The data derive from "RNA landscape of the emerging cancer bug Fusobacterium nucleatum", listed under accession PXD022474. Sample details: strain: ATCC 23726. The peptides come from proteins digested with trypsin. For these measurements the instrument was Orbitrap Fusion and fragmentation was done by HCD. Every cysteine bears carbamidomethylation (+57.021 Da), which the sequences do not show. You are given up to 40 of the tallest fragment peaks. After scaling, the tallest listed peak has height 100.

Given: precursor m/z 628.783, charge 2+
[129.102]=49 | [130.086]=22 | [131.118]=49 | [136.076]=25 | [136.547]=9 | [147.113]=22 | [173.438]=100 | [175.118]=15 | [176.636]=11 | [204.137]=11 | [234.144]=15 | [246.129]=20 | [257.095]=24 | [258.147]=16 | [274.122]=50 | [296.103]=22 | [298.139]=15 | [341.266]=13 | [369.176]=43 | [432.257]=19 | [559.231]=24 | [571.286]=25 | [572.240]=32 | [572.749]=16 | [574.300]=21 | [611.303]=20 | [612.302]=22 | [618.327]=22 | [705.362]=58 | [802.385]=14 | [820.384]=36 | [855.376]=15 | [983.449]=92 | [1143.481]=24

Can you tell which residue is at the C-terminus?
K (lysine).

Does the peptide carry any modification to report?
Nope.

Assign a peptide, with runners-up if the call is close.
LCYDSADREK
ID confidence: 99%
Competing matches: none in contention

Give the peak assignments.
  983.449 y8
  705.362 y6
  274.122 b2
  129.102 y1-H2O
  820.384 y7
  572.240 y9²⁺
  136.076 immonium Y
  1143.481 y9
  147.113 y1
  618.327 y5
  130.086 y1-NH3
  246.129 a2
  432.257 y3
  258.147 y2-H2O
  802.385 y7-H2O

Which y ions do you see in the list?
y1, y3, y5, y6, y7, y8 and y9.

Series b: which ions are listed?
b2.

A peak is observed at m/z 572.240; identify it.
m/z 572.240 is assigned as y9²⁺, that is, the last 9 residues (CYDSADREK), charge 2+.